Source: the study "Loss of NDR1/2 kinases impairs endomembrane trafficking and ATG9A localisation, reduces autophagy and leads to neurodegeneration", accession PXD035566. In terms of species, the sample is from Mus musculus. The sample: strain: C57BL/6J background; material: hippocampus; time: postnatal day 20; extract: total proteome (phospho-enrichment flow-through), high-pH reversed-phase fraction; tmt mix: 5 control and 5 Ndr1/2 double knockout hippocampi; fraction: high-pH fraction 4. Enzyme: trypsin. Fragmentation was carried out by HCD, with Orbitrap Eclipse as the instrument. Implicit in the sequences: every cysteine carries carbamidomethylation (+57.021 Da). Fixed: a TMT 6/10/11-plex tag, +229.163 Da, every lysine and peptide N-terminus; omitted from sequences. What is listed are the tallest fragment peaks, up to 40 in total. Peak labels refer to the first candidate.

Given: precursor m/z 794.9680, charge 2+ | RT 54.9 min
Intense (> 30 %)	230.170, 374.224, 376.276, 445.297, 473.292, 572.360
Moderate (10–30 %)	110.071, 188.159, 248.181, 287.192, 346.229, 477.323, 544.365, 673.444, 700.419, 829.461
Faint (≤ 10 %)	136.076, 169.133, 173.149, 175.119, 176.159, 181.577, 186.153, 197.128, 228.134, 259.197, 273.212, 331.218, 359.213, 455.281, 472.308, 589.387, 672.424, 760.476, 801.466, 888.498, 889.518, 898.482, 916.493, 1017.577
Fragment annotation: 376.276 y1+, 477.323 y2+, 673.444 y4+, 760.476 y5+, 889.518 y6+, 1017.577 y7+, 287.192 b1+, 374.224 b2+, 473.292 b3+, 572.360 b4+, 700.419 b5+, 829.461 b6+, 916.493 b7+, 455.281 b3-H2O+, 898.482 b7-H2O+, 259.197 a1+, 346.229 a2+, 445.297 a3+, 544.365 a4+, 672.424 a5+, 801.466 a6+, 888.498 a7+, 169.133 int. PV-CO, 197.128 int. PV, 228.134 int. VQ, 230.170 intact tag
Match: GSVVQESPVTK
Estimated confidence: 99%
PTMs: only the fixed ones
Calculated mass: 1587.9238 Da
Bond coverage: 9 of 10
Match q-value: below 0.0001
Protein match: Bridge-like lipid transfer protein family member 1 (Bltp1, A2AAE1)
Location: 2362-2372
Taxon: Mus musculus